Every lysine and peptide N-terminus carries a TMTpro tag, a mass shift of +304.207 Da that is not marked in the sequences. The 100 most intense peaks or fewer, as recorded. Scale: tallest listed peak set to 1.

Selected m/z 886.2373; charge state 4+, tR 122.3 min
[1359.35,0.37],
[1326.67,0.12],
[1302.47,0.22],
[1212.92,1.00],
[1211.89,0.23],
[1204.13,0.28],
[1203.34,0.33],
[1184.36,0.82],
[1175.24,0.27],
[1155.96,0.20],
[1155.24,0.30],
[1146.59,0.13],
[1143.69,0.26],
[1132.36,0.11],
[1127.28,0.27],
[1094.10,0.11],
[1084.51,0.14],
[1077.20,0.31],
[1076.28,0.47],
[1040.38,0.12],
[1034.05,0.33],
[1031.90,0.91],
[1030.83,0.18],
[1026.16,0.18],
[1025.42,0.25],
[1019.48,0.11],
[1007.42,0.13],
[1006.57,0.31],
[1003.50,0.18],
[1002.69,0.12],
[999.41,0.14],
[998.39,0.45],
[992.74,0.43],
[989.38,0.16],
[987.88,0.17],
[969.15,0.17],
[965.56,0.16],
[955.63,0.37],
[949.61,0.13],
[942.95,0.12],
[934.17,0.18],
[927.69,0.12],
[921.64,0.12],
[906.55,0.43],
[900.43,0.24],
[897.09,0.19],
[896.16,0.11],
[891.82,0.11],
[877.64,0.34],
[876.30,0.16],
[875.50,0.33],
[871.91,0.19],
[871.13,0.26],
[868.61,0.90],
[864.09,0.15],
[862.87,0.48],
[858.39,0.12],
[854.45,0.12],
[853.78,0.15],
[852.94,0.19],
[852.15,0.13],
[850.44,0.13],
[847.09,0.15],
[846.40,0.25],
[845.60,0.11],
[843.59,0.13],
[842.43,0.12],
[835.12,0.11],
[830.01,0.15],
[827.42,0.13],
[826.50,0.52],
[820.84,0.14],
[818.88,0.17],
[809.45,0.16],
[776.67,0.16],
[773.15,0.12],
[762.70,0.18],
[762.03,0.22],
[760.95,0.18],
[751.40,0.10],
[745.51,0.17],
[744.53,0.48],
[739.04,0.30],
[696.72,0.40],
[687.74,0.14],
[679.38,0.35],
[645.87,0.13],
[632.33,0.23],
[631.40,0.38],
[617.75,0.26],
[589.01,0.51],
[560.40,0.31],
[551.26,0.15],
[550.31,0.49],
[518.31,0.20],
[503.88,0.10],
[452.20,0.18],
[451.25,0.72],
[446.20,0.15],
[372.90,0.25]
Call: NVLIFDLGGGTFDVSILTIEDGIFEVK plus a sodium ion in place of a proton (+21.982 Da), site not determined (90%)
Assignments:
- y1, 451.25
- y4, 826.50
- y2, 550.31
- b4, 744.53
- y16^2, 1076.28
- b3, 631.40
- y3, 679.38
- b17^2, 1034.05
- b6, 1006.57
- y18^2, 1155.24
- y10^2, 739.04
- b2, 518.31
- y1+i, 452.20
- b4+i, 745.51
- y4-17, 809.45
- y2+i, 551.26
- b6+i, 1007.42
- y12^2, 852.15
- y22^2, 1326.67
- y15^2, 1002.69

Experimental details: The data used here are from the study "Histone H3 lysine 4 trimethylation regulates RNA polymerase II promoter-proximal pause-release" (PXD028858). Sample source (organism): Mus musculus. The study asks how acute loss of H3K4me3, induced by auxin-triggered degradation of the SET1/COMPASS subunit DPY30 in mouse embryonic stem cells, affects RNA polymerase II transcription. In this dataset the RNA polymerase II interactome is compared between DMSO-treated (0 h) and auxin-treated (8 h) DPY30-mAID cells, using RNA polymerase II and IgG immunoprecipitations quantified together by TMTpro multiplexing. Proteins were proteolysed with trypsin. Spectra were recorded on Orbitrap Fusion Lumos using CID fragmentation. The fragment scans are low resolution (about ±0.5 m/z).